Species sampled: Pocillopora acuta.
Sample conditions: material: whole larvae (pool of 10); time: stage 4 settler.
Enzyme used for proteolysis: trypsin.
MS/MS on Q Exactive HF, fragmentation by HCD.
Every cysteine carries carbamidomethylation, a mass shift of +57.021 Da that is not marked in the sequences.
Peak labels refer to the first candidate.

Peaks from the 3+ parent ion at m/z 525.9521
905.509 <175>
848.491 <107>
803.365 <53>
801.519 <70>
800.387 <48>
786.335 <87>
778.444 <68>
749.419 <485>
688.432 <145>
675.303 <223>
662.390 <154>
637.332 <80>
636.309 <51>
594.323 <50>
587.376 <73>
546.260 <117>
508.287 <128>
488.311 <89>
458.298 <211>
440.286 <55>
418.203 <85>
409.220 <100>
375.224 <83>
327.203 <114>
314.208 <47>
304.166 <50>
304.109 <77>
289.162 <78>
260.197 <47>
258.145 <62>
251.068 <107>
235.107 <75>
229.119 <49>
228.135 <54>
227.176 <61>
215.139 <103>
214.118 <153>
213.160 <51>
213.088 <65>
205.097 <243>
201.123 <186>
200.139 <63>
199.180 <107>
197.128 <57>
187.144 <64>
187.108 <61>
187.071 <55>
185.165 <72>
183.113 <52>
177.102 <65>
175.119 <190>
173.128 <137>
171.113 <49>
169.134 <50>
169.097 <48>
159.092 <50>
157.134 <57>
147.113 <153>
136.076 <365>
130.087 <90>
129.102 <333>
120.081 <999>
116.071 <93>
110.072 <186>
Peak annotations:
  129.102 a2
  130.087 y1-NH3
  147.113 y1
  258.145 a3
  375.224 y3
  488.311 y4
  587.376 y5
  688.432 y6
  801.519 y7
Top candidate: VGESTETALTVLVEK (90%)
Molecular formula: C68H118N16O26
Mass error: -3.7 ppm
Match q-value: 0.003
Residues whose order the peaks leave open: V1-A8, V13-E14
Another precursor seems to contribute: FGVSGFPTLK (2+, m/z 526.79): b2 205.097, y2 260.197, b3 304.166, y4 458.298, y6 662.390, y7 749.419, y8 848.491, y9 905.509